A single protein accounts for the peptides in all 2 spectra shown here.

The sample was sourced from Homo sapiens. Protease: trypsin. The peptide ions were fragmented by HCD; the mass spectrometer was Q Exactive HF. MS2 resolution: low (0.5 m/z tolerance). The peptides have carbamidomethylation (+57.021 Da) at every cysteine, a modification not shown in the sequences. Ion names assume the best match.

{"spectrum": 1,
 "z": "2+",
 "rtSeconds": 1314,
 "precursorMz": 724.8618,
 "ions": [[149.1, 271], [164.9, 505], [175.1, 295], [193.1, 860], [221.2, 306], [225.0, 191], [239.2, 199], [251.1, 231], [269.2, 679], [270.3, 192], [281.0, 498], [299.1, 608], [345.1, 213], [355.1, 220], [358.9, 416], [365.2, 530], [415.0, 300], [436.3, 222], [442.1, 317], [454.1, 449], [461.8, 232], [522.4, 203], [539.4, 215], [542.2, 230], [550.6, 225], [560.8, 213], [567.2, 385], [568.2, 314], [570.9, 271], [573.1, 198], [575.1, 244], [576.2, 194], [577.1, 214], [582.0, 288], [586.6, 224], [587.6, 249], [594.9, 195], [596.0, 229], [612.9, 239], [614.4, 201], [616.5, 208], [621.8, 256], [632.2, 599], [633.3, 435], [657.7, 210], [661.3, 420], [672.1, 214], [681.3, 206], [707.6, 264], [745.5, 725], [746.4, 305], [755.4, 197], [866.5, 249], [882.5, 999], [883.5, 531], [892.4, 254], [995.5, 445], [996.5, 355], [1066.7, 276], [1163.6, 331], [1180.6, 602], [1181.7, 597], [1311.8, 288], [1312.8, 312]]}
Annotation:
y1: 175.1
y5: 575.1
y6: 632.2
y7: 745.5
y8: 882.5
y8^2: 442.1
y9: 995.5
y10: 1066.7
y11: 1180.6
y12: 1311.8
b2: 269.2
b4: 454.1
b5: 567.2
y6-H2O: 614.4
y11-H2O^2: 582.0
b2-H2O: 251.1
b3-H2O: 365.2
b4-H2O: 436.3
a3: 355.1
y7 iso1: 746.4
y8 iso1: 883.5
y9 iso1: 996.5
Leading candidate: HMNALHLGSQANR (prob. 99%)

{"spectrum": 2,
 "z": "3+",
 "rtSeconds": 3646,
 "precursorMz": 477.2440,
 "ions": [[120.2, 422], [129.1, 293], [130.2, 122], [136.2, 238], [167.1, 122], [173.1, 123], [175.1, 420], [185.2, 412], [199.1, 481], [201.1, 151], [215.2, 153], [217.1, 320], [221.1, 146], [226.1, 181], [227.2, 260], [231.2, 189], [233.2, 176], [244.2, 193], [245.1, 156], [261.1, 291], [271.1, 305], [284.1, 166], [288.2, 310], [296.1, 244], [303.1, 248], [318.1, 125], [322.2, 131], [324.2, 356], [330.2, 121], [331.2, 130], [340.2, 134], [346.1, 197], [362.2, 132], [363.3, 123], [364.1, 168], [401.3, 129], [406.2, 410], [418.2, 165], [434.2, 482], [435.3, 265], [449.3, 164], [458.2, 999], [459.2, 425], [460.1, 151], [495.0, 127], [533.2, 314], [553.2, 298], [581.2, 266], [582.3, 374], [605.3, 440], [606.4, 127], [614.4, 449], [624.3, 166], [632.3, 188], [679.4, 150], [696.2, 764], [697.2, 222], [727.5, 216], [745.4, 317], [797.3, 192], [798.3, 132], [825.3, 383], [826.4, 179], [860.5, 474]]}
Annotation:
y1: 175.1
y2: 288.2
y3: 401.3
y3^2: 201.1
y4: 458.2
y5: 605.3
y5^2: 303.1
b3: 271.1
b4: 434.2
b5: 581.2
b6: 696.2
b7: 825.3
a1: 129.1
a5: 553.2
imm F: 120.2
y4 iso1: 459.2
y5 iso1: 606.4
b6 iso1: 697.2
b7 iso1: 826.4
Leading candidate: RGGYFDEFGIIR (prob. 99%)

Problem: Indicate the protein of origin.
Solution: Glucose-6-phosphate 1-dehydrogenase (G6PD, P11413).

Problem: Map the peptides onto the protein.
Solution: HMNALHLGSQANR (124-136), RGGYFDEFGIIR (246-257).

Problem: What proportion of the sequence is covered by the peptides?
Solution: The peptides include 25 of the 515 residues of the protein (5%).